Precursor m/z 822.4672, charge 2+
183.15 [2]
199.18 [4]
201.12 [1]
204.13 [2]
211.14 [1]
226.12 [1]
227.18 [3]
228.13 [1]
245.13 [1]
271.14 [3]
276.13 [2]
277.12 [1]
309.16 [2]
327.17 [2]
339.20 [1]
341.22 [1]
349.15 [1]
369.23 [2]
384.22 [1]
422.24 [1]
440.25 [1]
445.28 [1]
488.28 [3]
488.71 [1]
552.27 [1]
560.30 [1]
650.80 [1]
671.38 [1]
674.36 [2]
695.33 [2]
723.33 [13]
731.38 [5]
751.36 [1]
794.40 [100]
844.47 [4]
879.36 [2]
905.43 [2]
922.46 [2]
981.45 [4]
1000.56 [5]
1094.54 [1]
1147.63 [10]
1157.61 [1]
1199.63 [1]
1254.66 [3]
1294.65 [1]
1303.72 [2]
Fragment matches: a2 199.18 | y2 204.13 | b2 227.18 | b3 341.22 | y5 488.28 | y6 674.36 | y7 731.38 | y8 844.47 | y10 1000.56 | y11 1147.63 | y13 1303.72
ID: LLNGVFGVLGWGQVGK [0.99]
Molecular formula: C78H122N20O19
Monoisotopic mass: 1642.9195 Da
Error: +0.2 ppm
Explained intensity: 20%
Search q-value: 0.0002
Source protein: Pre-rRNA-processing protein IPI1 (IPI1, P38803)
Residues: 176-191
Organism: Saccharomyces cerevisiae
Measured neutral mass: 1642.920 Da
Order taken from the database: G4-V5, G7-V8, G12-V14, G15-K16

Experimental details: The sample was prepared from Saccharomyces cerevisiae. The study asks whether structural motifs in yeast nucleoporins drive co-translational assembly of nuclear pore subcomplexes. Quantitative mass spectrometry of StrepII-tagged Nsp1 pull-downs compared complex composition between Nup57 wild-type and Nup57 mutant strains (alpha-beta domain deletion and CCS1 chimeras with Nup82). Recorded for this sample: material: affinity pull-down eluate. The proteins had been digested by trypsin. Measurements were performed with Orbitrap Fusion Lumos as the instrument. Where isotope peaks gave a fragment's charge, it was converted to its singly charged m/z.